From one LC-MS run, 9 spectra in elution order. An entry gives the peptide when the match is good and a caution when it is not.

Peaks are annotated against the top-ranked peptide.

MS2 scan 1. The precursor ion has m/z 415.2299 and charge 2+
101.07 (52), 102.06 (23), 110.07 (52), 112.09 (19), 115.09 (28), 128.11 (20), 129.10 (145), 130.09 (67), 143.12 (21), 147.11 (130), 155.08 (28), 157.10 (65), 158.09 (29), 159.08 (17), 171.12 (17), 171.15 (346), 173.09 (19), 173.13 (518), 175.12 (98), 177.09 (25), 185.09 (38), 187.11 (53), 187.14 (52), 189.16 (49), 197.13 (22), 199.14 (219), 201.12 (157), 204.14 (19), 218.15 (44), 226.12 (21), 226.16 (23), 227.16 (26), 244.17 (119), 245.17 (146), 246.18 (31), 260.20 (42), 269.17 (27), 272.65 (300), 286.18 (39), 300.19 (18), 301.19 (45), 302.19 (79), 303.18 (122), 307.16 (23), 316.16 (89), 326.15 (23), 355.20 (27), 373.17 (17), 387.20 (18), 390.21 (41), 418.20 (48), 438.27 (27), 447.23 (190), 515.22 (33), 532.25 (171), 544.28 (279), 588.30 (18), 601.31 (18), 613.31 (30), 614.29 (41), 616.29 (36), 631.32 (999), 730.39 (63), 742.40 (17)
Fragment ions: Imm-R-17 at 112.09, int PG at 155.08, int SP-28 at 157.10, y1-17 at 158.09, int AS at 159.08, a2 at 171.15, y1 at 175.12, int SP at 185.09, int VS at 187.11, b2 at 199.14, y6^2 at 272.65, b3 at 286.18, y7-18^2 at 307.16, y7^2 at 316.16, y4 at 390.21, y5 at 447.23, y6 at 544.28, y7-18 at 613.31, y7-17 at 614.29, y7 at 631.32, y8 at 730.39
Top hit: VVSPGGASR
Confidence: 95%
Alternatives: n/a
PTMs: none | Calculated mass: 828.4454 Da | Share of listed intensity explained: 54% | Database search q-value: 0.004 | Precursor neutral mass: 828.445 Da

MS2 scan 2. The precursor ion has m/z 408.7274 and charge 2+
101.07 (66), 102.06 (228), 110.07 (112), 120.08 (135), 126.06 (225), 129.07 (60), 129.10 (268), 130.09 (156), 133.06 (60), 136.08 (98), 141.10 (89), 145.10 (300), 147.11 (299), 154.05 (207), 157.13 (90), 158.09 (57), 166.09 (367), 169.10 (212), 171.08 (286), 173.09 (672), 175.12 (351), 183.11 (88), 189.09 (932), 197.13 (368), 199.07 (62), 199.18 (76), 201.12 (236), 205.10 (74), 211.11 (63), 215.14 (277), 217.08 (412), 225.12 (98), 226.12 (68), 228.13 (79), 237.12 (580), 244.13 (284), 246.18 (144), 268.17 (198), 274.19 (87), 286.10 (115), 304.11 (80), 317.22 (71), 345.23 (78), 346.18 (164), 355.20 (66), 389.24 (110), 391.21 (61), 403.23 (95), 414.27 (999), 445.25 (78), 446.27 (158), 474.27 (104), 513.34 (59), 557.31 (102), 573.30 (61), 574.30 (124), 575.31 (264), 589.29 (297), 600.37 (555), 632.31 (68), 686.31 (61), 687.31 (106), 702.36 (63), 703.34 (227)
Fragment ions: Imm-E at 102.06, y1-18 at 129.10, y1-17 at 130.09, y1 at 147.11, a2 at 189.09, b2-18 at 199.07, b2 at 217.08, y2 at 246.18, int VPA at 268.17, b3-18 at 286.10, b3 at 304.11, y3 at 317.22, int SVPA at 355.20, y4 at 414.27, y5 at 513.34, y6 at 600.37
Top hit: SESVPAVK
Confidence: 95%
Alternatives: n/a
PTMs: none | Calculated mass: 815.4389 Da | Share of listed intensity explained: 37% | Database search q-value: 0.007 | Precursor neutral mass: 815.440 Da

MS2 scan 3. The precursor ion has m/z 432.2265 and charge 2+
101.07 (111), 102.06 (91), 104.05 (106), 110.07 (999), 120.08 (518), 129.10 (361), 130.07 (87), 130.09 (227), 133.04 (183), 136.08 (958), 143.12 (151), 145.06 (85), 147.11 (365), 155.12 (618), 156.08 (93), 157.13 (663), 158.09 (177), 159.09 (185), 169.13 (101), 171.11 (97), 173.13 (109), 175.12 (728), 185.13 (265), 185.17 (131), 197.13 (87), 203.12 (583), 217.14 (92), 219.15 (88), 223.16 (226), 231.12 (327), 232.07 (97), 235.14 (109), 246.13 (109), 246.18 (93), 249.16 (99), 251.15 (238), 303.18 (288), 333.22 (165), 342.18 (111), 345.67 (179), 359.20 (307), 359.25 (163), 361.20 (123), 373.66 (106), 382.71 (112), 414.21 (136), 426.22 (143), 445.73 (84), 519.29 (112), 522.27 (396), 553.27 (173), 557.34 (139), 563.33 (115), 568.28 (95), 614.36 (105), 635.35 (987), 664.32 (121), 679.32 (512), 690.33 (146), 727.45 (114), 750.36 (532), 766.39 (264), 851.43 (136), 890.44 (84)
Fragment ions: y1-18 at 129.10, y1-17 at 130.09, Imm-C(cam) at 133.04, y1 at 147.11, a2 at 157.13, Imm-W at 159.09, b2 at 185.13, y2 at 246.18, y3 at 333.22, y4 at 519.29, y5 at 679.32, y6 at 750.36
Top hit: LAC(+57.02)WSVK
Confidence: 95%
Alternatives: n/a
PTMs: carbamidomethylation on C3 | Calculated mass: 862.4371 Da | Share of listed intensity explained: 24% | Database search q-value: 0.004 | Precursor neutral mass: 862.438 Da

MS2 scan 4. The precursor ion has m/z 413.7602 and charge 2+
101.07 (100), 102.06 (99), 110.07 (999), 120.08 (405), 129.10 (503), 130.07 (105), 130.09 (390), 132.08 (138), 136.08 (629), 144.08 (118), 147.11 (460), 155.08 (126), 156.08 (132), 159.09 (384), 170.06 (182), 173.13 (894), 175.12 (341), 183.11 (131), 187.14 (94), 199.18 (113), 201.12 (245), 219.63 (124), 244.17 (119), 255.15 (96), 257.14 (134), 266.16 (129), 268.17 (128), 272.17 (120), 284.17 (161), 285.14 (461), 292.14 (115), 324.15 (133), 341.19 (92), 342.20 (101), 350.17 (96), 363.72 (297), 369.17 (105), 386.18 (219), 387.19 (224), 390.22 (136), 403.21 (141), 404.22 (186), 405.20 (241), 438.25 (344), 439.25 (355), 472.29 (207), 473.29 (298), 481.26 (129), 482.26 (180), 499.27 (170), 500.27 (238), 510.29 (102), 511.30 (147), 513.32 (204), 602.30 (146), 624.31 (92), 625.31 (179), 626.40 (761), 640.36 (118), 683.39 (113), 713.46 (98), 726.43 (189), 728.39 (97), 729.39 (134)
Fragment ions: Imm-Q at 101.07, a2 at 173.13, y1 at 175.12, b2-18 at 183.11, b2 at 201.12, y2-17 at 255.15, y2 at 272.17, y4 at 513.32, y5 at 626.40
Top hit: TVIQLPR
Confidence: 50%
Alternatives: LSLQIPR, probability 5%; other, probability 45%
More than one sequence is compatible with the scan.
Precursor neutral mass: 825.506 Da
Probably mixed in: HFTILDAPGHK, 3+, precursor 412.56. Ions: y1 at 147.11, y2 at 284.17, b2 at 285.14, y3 at 341.19, b3 at 386.18, y4 at 438.25, b4 at 499.27, y6 at 624.31

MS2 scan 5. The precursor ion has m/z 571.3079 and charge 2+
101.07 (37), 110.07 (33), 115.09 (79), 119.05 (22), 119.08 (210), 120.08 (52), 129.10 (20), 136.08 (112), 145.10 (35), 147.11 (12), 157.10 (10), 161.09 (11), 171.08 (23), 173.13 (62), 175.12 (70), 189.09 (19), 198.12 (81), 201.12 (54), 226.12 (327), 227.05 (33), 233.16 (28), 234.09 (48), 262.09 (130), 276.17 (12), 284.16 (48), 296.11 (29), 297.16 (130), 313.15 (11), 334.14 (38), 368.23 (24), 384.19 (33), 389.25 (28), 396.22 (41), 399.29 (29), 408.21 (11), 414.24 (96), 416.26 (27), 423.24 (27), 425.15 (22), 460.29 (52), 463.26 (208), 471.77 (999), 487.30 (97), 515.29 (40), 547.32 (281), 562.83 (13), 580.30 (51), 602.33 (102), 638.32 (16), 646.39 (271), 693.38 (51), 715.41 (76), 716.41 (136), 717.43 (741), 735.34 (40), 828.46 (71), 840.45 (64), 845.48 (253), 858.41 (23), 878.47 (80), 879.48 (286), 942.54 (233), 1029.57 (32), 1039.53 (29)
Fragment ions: Imm-F at 120.08, y1-18 at 129.10, y1 at 147.11, a2 at 161.09, b2-18 at 171.08, b2 at 189.09, b3-18 at 284.16, y4 at 408.21, y6 at 580.30, y7 at 693.38, y8 at 840.45
Top hit: STLFIATSSSK
Confidence: 90%
Alternatives: n/a
PTMs: none | Calculated mass: 1140.6027 Da | Share of listed intensity explained: 6% | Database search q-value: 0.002 | Precursor neutral mass: 1140.601 Da
Probably mixed in: LSPQAVSAITR, 2+, precursor 571.83. Ions: y1 at 175.12, b2 at 201.12, y2 at 276.17, y3 at 389.25, y4 at 460.29, y5 at 547.32, y6 at 646.39, y7 at 717.43, y8 at 845.48, y9 at 942.54, y10 at 1029.57

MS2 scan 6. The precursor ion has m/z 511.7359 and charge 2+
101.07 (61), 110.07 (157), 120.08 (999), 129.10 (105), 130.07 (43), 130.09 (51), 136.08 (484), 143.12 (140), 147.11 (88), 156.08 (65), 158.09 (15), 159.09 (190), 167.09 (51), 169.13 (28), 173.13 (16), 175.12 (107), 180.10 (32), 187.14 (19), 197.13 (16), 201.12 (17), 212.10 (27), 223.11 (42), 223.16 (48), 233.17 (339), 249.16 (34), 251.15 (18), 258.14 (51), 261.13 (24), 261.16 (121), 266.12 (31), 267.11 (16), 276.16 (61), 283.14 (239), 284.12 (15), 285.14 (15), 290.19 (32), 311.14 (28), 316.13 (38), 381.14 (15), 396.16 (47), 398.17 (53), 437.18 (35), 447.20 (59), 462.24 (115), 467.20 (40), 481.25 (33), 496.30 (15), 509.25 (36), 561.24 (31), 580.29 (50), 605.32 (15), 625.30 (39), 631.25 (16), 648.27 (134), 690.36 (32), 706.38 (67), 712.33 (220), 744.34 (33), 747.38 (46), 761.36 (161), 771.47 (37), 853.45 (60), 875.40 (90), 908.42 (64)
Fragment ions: Imm-F at 120.08, y1-18 at 129.10, y1-17 at 130.09, Imm-Y at 136.08, y1 at 147.11, Imm-W at 159.09, y2-18 at 258.14, y2 at 276.16, a2 at 283.14, b2 at 311.14, int WE at 316.13, b3 at 398.17, int SYW at 437.18, y3 at 462.24, b4 at 561.24, y4 at 625.30, y5 at 712.33, y6 at 875.40
Top hit: FYSYWEK
Confidence: 95%
Alternatives: n/a
PTMs: none | Calculated mass: 1021.4545 Da | Share of listed intensity explained: 54% | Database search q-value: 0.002 | Precursor neutral mass: 1021.457 Da

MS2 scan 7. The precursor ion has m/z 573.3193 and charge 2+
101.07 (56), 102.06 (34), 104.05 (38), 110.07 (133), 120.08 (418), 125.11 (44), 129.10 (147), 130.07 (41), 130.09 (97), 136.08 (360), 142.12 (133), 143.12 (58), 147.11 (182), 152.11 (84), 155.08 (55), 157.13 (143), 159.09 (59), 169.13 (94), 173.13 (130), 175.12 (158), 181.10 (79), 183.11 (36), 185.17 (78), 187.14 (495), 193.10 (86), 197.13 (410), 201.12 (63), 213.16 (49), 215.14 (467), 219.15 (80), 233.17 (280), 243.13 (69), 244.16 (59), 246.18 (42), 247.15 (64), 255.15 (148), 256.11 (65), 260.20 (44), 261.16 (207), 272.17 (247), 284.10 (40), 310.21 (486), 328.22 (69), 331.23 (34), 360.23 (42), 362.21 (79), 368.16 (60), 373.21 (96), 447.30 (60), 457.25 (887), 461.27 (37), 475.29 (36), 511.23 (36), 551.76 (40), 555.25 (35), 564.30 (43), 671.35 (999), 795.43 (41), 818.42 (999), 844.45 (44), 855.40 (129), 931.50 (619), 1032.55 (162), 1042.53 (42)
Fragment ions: none
Top hit: unassigned
Precursor neutral mass: 1144.624 Da

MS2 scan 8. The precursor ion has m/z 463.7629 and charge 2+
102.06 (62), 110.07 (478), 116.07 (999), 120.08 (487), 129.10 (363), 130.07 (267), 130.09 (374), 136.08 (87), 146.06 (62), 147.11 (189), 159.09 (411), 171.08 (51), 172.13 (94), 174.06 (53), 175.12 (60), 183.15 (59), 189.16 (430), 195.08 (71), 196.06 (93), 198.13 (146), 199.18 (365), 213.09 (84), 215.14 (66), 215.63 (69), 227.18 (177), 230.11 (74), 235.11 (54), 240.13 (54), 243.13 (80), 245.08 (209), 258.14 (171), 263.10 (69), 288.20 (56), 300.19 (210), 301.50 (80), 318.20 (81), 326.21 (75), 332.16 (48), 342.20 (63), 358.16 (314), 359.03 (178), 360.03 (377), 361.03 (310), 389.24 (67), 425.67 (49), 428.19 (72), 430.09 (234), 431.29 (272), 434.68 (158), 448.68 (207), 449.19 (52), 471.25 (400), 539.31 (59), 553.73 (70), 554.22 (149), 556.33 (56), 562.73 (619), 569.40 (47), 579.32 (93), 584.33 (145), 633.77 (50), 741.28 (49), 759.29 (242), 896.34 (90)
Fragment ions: Imm-E at 102.06, y1 at 116.07, a2 at 199.18, y2-17 at 213.09, b2 at 227.18, y2 at 230.11, b3 at 342.20, int LDE at 358.16, b4 at 471.25, a5 at 556.33, b5 at 584.33
Top hit: ILDELLNP
Confidence: 90%
Alternatives: n/a
PTMs: none | Calculated mass: 925.5120 Da | Share of listed intensity explained: 24% | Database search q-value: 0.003 | Precursor neutral mass: 925.511 Da

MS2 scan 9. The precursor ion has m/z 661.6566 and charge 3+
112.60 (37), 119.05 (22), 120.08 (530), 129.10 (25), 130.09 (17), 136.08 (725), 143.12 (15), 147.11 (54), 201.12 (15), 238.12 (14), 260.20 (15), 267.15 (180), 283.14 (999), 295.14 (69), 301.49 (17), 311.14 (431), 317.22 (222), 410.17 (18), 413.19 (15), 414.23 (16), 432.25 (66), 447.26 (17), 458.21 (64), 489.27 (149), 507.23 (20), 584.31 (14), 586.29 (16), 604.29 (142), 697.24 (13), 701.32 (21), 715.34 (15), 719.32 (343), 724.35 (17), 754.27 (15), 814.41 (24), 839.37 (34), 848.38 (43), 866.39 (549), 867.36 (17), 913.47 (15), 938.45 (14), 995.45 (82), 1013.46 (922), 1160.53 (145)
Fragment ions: Imm-F at 120.08, y1-18 at 129.10, y1-17 at 130.09, y1 at 147.11, b4 at 413.19, y9^2 at 507.23, b6 at 701.32, b7 at 814.41, y9 at 1013.46
Top hit: HFAGC(+57.02)KLRVPGGC(+57.02)VHC(+57.02)K
Confidence: 30%
Alternatives: YGVM(+15.99)DRTTATGADPVDVAK, probability 20%; other, probability 50%
More than one sequence is compatible with the scan.
Precursor neutral mass: 1981.948 Da

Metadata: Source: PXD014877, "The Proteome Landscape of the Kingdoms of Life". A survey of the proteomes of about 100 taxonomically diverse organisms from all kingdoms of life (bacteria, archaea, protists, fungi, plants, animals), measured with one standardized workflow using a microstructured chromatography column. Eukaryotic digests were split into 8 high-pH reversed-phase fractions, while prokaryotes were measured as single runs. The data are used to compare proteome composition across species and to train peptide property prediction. Conditions of this sample: organism: Gallus gallus; fraction: high-pH fraction 7. The proteins were cleaved with trypsin. Precursors were fragmented using HCD; instrument: Q Exactive.